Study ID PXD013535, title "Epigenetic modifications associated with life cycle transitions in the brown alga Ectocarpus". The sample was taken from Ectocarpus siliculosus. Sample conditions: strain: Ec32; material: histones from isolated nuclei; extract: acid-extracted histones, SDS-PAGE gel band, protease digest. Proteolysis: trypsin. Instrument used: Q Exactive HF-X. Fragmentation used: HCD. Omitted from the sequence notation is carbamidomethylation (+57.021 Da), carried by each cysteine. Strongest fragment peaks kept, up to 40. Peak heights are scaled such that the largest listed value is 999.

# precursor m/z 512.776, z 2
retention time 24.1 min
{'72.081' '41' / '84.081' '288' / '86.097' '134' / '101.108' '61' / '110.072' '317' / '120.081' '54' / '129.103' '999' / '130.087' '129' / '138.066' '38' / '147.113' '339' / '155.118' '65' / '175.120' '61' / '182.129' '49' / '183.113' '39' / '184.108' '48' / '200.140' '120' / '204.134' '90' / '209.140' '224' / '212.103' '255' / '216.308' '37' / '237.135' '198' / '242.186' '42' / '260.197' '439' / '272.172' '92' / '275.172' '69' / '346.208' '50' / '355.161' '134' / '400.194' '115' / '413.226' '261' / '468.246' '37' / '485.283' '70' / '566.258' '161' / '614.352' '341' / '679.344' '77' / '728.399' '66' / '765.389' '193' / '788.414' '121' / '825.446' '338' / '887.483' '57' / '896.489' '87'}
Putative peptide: HVEALEAAGK (0.99)
Modified residues: none
Chemical formula: C44H73N13O15
Bonds covered: 6 of 9
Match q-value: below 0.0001
Protein's organism: Ectocarpus siliculosus
Precursor neutral mass: 1023.537 Da
Order not fixed by the main ion series: E3-E6
Matched peaks:
147.113	y1
204.134	y2
275.172	y3
346.208	y4
788.414	y8
887.483	y9
237.135	b2
679.344	b6
129.103	y1-H2O
130.087	y1-NH3
209.140	a2
72.081	imm V
84.081	imm K-NH3
86.097	imm L/I
101.108	imm K
110.072	imm H
Further peaks fit a co-eluting peptide: KAPNPAADIK (2+, m/z 512.79): b2 200.140, y2 260.197, y6 614.352, y7 728.399, b8 765.389, y8 825.446, y9 896.489